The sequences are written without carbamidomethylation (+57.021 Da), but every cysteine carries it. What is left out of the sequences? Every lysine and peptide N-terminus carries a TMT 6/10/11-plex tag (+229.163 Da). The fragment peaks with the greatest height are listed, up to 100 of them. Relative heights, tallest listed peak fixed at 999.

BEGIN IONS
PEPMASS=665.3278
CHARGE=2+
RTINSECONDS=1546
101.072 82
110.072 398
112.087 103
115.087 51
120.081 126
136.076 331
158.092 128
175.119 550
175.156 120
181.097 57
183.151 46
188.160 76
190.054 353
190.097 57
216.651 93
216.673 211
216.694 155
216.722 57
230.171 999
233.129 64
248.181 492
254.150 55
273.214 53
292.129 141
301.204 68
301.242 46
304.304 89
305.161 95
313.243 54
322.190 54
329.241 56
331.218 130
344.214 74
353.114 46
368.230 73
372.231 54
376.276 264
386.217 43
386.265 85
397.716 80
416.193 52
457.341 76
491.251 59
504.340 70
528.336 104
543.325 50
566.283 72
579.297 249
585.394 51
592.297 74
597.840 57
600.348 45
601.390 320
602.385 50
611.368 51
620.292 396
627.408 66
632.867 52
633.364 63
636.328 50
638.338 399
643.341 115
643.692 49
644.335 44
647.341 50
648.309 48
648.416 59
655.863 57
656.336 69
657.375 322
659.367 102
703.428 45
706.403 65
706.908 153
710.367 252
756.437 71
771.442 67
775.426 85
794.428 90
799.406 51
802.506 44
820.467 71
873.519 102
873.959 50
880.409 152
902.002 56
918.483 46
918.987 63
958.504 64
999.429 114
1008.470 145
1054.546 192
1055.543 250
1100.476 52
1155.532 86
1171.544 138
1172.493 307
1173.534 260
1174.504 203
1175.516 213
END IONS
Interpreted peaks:
230.17: tag ion
175.12: y1+
620.29: b3+
136.08: Imm-Y
710.37: y5+
880.41: b5+
1008.47: b6+
331.22: b1+
158.09: y1-NH3+
120.08: Imm-F
999.43: y7+
112.09: Imm-R-NH3
305.16: y2-NH3+
1155.53: b7+
101.07: Imm-Q
592.30: a3+
491.25: b2+
322.19: y2+
Proposed sequence: TCEPYQFR, probability 99%
Modifications: only the fixed ones | Elemental formula: C56[13C]4H89N14[15N]O17S | Theoretical neutral mass: 1328.6386 Da | Error: +1.8 ppm | Bond coverage: 6 of 7 | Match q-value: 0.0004 | Protein match: Prolow-density lipoprotein receptor-related protein 1 (Lrp1, G3V928) | Location: 3536-3543 | Taxon: Rattus norvegicus

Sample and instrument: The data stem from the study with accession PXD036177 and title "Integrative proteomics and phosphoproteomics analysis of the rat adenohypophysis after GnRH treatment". The sample analysed here came from Rattus norvegicus. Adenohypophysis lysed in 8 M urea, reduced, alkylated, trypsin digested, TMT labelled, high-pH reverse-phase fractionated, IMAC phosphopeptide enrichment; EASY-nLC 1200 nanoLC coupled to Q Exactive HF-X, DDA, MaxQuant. Conditions of this sample: material: adenohypophysis; multiplexed conditions: negative control and GnRH (gonadorelin) treated. Protease used: trypsin. The experiment used HCD for fragmentation.